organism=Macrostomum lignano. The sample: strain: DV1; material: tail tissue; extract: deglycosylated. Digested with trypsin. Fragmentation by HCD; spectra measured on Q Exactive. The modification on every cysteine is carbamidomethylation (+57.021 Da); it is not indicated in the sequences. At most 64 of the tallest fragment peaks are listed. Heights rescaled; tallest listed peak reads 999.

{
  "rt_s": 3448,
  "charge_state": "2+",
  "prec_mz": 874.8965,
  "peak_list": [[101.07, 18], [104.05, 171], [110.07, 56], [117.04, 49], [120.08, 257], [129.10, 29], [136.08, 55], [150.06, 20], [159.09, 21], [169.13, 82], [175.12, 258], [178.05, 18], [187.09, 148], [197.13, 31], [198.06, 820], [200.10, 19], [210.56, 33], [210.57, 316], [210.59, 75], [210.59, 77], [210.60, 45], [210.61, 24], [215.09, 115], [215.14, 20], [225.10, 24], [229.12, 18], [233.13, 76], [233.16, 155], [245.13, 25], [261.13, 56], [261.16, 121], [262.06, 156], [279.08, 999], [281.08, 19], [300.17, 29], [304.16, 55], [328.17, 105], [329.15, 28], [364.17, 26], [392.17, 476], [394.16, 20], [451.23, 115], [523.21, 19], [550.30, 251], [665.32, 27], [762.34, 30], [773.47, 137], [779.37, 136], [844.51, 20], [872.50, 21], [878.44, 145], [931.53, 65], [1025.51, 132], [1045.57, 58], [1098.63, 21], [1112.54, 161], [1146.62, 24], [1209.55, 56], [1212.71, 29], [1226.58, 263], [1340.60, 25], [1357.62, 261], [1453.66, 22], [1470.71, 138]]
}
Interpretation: MM(ox)IMNSFVNDVFER [moderate, 80%]; M(ox)MIMNSFVNDVFER [very weak, 20%]
Fragment matches for the first candidate:
175.12: y1
304.16: y2
451.23: y3
550.30: y4
665.32: y5
779.37: y6
878.44: y7
1025.51: y8
1112.54: y9
1226.58: y10
1357.62: y11
1470.71: y12
279.08: b2
392.17: b3
523.21: b4
762.34: y6-NH3
1209.55: y10-NH3
1340.60: y11-NH3
215.09: b2-CH4SO
328.17: b3-CH4SO
364.17: a3
233.13: internal-M(ox)I-CO
245.13: internal-IM
261.13: internal-M(ox)I
329.15: internal-VND
104.05: immonium M
120.08: immonium F
Probably mixed in: FLLDDTNSAPIQIFR (2+), giving b2 261.16, y6 773.47, y7 844.51, y9 1045.57, y10 1146.62